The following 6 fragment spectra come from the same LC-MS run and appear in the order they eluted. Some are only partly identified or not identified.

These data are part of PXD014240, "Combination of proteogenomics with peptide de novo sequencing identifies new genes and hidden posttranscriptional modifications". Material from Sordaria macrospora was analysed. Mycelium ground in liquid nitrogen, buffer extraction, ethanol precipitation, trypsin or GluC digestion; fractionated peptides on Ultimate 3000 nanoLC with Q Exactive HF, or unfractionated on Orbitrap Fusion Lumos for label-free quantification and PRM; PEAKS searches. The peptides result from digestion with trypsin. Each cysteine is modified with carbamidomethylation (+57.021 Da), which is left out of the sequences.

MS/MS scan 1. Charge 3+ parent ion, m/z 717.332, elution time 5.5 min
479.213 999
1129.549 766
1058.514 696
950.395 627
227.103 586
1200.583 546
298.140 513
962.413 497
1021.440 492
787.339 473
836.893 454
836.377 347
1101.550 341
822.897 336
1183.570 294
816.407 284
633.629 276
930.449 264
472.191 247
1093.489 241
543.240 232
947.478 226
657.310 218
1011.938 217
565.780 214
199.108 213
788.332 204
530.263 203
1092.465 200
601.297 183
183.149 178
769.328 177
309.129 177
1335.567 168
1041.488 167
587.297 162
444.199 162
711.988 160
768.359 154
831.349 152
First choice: unidentified

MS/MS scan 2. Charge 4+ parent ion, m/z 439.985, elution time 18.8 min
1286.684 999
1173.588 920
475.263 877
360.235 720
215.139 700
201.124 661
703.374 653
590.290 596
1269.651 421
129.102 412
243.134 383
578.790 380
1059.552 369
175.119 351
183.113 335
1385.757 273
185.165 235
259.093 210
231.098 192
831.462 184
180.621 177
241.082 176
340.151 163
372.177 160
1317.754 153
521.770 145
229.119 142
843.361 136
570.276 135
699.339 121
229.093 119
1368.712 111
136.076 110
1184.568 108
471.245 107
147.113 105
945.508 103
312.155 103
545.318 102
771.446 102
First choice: not identified

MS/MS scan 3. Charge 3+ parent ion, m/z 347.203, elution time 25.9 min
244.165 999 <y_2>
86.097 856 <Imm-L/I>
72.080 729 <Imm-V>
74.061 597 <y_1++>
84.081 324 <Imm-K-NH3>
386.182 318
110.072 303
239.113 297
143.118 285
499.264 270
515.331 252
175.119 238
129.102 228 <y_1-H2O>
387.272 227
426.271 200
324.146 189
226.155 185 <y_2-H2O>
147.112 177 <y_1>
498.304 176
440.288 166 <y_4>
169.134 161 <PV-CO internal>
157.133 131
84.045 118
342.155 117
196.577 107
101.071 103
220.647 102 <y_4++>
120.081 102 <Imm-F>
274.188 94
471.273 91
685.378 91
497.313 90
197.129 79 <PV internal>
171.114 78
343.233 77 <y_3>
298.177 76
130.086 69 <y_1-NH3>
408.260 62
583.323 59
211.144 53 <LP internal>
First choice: APGNFLPVPK 0.75

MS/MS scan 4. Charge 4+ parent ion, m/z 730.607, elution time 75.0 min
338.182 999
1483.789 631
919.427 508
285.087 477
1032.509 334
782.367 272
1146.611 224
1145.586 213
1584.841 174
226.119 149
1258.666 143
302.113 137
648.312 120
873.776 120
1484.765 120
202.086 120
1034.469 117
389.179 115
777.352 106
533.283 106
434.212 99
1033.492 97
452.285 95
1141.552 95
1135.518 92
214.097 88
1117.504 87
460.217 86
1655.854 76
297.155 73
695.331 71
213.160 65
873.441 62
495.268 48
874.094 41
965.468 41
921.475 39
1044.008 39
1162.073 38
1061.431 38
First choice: no reliable match
Several fragments fit a peptide of similar m/z: WDPAQHVNEWATPQLIIHSELDYR/4 at m/z 730.36, with b_2 302.113, y_2 338.182, y_6 782.367, y_7 919.427, y_8 1032.509, y_12 1483.789, y_13 1584.841

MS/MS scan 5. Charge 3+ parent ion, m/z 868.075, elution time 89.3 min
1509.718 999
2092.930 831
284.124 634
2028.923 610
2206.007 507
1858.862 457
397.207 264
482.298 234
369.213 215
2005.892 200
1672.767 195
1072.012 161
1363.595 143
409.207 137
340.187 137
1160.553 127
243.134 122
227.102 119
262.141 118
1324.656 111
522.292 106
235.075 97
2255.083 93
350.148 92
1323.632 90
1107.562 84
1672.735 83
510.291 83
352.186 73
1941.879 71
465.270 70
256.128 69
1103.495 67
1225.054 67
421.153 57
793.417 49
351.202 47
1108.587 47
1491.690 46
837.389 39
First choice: unidentified

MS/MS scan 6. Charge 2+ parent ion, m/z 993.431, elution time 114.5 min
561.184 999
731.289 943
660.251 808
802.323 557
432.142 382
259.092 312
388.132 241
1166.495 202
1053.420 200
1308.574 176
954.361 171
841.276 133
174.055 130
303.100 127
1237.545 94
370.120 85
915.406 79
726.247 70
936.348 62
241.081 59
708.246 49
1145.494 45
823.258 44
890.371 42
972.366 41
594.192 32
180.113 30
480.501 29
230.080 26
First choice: unknown